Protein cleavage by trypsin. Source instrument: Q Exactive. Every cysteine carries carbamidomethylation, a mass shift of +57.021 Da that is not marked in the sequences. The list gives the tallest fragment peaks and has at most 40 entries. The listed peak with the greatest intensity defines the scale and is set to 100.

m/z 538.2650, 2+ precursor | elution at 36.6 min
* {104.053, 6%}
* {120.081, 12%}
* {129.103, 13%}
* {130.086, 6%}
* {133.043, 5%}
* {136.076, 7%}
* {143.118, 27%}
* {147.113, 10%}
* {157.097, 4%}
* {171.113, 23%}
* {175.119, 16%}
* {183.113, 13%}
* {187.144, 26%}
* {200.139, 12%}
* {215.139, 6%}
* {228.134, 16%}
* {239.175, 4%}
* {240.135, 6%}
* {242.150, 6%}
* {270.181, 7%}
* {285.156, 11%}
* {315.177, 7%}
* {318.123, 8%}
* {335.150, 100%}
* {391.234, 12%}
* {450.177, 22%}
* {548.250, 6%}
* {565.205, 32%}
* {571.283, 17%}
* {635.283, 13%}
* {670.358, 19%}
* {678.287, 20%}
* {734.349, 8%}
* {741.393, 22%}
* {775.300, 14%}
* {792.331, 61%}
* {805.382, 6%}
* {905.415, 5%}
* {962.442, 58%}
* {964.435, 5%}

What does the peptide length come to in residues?
9 amino acid residues.

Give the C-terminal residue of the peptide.
It is arginine (R).

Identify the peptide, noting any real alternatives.
IGINIDDCR
Match probability: 99%

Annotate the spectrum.
175.119 -> y1 | 335.150 -> y2 | 450.177 -> y3 | 565.205 -> y4 | 678.287 -> y5 | 792.331 -> y6 | 905.415 -> y7 | 962.442 -> y8 | 171.113 -> b2 | 318.123 -> y2-NH3 | 775.300 -> y6-NH3 | 143.118 -> a2 | 200.139 -> int IN-CO | 228.134 -> int IN | 285.156 -> int GIN | 133.043 -> imm. C(cam)

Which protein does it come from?
Pyrrolidone-carboxylate peptidase (pcp, S5ZJT1, Treponema pedis), residues 80 to 88.

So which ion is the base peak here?
The peak at m/z 335.150 is assigned to y2, which represents the last 2 residues (CR), charge 1+.